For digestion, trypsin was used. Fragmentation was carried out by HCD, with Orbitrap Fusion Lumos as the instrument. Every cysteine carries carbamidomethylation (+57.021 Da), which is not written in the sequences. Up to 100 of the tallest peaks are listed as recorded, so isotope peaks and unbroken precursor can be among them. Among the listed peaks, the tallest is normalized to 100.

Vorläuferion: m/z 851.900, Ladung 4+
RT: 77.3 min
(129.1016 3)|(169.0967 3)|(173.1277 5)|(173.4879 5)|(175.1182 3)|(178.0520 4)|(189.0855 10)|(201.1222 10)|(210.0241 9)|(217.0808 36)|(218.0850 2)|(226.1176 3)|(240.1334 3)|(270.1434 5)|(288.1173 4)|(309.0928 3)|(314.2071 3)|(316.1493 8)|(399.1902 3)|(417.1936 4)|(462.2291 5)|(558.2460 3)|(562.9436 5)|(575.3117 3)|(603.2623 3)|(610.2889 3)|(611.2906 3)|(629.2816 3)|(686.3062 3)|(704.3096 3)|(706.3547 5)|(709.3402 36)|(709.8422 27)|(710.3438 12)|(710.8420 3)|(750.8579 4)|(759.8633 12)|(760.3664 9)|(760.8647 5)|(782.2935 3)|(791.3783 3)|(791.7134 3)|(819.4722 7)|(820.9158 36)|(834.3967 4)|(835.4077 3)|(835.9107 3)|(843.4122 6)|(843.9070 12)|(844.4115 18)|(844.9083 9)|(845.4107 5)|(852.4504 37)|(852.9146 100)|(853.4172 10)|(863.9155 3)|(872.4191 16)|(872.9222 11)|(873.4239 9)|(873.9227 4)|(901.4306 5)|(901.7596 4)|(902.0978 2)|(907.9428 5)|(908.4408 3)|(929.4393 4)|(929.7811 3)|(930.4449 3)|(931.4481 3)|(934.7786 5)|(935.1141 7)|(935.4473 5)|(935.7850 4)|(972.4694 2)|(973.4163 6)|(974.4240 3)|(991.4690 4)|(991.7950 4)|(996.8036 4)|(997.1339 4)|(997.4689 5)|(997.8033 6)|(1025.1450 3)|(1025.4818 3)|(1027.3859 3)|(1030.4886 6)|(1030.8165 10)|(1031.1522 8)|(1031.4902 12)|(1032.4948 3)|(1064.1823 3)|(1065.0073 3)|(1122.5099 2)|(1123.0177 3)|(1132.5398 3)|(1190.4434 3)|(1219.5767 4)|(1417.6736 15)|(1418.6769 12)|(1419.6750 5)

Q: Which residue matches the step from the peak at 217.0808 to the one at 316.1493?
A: The spacing comes out at 99.0685. That corresponds to valine (V), residue mass 99.0684.

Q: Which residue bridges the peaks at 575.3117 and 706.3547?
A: The residue mass of methionine (M) is 131.0405, which matches the gap of 131.0430.

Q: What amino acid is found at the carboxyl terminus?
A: Arginine, written R.

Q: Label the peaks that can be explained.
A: b2 = 217.0808 | y13++ = 709.3402 | y13++ isotope = 709.8422 | y16++ isotope = 844.4115 | y17++ = 872.4191 | y13 = 1417.6736 | y16++ = 843.9070 | y13 isotope = 1418.6769 | y30+++ 3rd isotope = 1031.4902 | y13++ 2nd isotope = 710.3438 | y14++ = 759.8633 | y17++ isotope = 872.9222 | a2 = 189.0855 | int. VT = 201.1222 | y30+++ isotope = 1030.8165 | y14++ isotope = 760.3664 | y17++ 2nd isotope = 873.4239 | y16++ 2nd isotope = 844.9083 | b3 = 316.1493 | y30+++ 2nd isotope = 1031.1522 | y27+++ isotope = 935.1141 | y30+++ = 1030.4886 | y29+++ 3rd isotope = 997.8033 | y7 = 843.4122 | y16++ 3rd isotope = 845.4107 | int. PAT = 270.1434 | y16+++ = 562.9436 | y6 = 706.3547 | y13 2nd isotope = 1419.6750 | y4 = 462.2291 | y18++ = 907.9428 | y14++ 2nd isotope = 760.8647 | y27+++ 2nd isotope = 935.4473 | int. VT-CO = 173.1277 | y29+++ 2nd isotope = 997.4689 | y27+++ = 934.7786 | y29+++ isotope = 997.1339 | y24+++ = 834.3967 | int. TGE = 288.1173 | y29+++ = 996.8036 | y14-H2O++ = 750.8579 | y17++ 3rd isotope = 873.9227 | y27+++ 3rd isotope = 935.7850 | b4 = 417.1936 | y11 = 1219.5767 | y13++ 3rd isotope = 710.8420 | y10 = 1132.5398 | y18++ isotope = 908.4408 | y1 = 175.1182 | y22++ isotope = 1123.0177 | y17-NH3++ = 863.9155 | int. AGP = 226.1176 | b7-H2O = 686.3062 | y11++ = 610.2889 | y23+++ isotope = 791.7134 | b7 = 704.3096 | y23+++ = 791.3783 | int. PA = 169.0967 | y21++ = 1065.0073 | y5 = 575.3117 | b6 = 603.2623 | b4-H2O = 399.1902 | y19++ = 972.4694 | b2 isotope = 218.0850 | y22++ = 1122.5099

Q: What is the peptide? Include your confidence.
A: SEVTGETSLEKN[+0.9840]GQEAGPATPTSTTSHMLASER - 95%

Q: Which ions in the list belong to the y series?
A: y1, y4, y5, y6, y7, y10, y11, y13, y14, y16, y17, y18, y19, y21, y22, y23, y24, y27, y29 and y30.